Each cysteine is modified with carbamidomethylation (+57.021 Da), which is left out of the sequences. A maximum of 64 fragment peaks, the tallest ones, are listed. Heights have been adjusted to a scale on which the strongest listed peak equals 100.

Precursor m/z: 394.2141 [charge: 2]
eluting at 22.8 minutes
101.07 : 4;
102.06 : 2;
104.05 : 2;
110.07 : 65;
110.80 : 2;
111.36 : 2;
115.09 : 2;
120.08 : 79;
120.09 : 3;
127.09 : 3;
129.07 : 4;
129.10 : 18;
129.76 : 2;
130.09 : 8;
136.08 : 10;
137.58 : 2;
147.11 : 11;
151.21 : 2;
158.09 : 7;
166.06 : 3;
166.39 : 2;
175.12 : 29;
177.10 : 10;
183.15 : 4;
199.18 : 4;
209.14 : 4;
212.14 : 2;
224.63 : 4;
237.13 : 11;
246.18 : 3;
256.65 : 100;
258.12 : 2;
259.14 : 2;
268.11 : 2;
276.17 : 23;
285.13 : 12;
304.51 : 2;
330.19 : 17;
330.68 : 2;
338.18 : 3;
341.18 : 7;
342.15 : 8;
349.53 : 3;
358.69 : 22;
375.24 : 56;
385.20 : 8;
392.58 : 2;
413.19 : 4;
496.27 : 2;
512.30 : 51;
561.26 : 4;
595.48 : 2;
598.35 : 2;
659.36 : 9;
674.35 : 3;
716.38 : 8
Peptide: AGFHVTR (prob. 0.99)
Mods: none
Elemental formula: C35H54N12O9
Error: -0.0 ppm
Intensity explained: 79%
Bond coverage: 6 of 6
Peaks accounted for: 175.12 y1 | 276.17 y2 | 375.24 y3 | 512.30 y4 | 256.65 y4^2+ | 659.36 y5 | 330.19 y5^2+ | 716.38 y6 | 358.69 y6^2+ | 129.07 b2 | 413.19 b4 | 158.09 y1-NH3 | 259.14 y2-NH3 | 258.12 b3-H2O | 101.07 a2 | 209.14 internal-HV-CO | 237.13 internal-HV | 285.13 internal-FH | 338.18 internal-HVT | 342.15 internal-GFH | 110.07 imm. H | 120.08 imm. F

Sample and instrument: The biological source of the sample is Homo sapiens. Sample conditions: material: tumor tissue; clinical group: papillary craniopharyngioma. Protease for the digest: trypsin. Instrument and fragmentation method: Q Exactive Plus, HCD.